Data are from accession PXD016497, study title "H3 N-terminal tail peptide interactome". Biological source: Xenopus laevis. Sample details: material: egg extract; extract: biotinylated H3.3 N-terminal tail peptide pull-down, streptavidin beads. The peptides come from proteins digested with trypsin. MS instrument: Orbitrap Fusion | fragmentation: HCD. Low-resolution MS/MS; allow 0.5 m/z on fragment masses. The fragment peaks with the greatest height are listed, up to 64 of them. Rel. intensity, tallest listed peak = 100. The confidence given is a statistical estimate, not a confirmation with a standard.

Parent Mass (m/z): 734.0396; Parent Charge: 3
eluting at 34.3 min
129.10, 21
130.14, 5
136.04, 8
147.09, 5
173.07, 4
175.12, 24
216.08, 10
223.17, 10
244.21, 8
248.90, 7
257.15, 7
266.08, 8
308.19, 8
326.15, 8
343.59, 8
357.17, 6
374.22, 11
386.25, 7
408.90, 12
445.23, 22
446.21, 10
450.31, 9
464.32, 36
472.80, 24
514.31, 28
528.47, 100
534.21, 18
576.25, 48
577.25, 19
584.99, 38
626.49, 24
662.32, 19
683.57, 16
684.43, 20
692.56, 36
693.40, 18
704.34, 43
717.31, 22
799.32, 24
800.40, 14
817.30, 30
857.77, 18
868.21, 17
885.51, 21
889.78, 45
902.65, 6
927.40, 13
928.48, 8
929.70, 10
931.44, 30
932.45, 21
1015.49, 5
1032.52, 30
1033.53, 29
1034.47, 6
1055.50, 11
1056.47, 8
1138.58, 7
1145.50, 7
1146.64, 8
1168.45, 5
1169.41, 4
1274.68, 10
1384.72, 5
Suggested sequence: (pyro)-QTIAHQHQQLTNLQMAAQR
Estimated confidence: 99%
PTMs: cyclisation to pyroglutamate on the N-terminus | Molecular formula: C92H150N32O29S | Calculated mass: 2199.0967 Da | Precursor mass error: +0.1 ppm | Bonds covered: 15 of 18 | Precursor neutral mass: 2199.097 Da | Order not shown by the fragments: Q1-I3, A17-Q18
Annotation:
ion	m/z
y1	175.12
y4 2+	223.17
b3-H2O	308.19
b3	326.15
y3-NH3	357.17
y3	374.22
y4	445.23
b8 2+	464.32
b9 2+	528.47
b5	534.21
y5	576.25
y5 isotope	577.25
b10 2+	584.99
b11-H2O 2+	626.49
b6	662.32
b12 2+	692.56
y6	704.34
b7	799.32
y7	817.30
y15 2+	902.65
b8	927.40
b8 isotope	928.48
y8	931.44
y8 isotope	932.45
y9-NH3	1015.49
y9	1032.52
b9	1055.50
b9 isotope	1056.47
y10	1145.50
b10	1168.45
b10 isotope	1169.41
y12-NH3	1384.72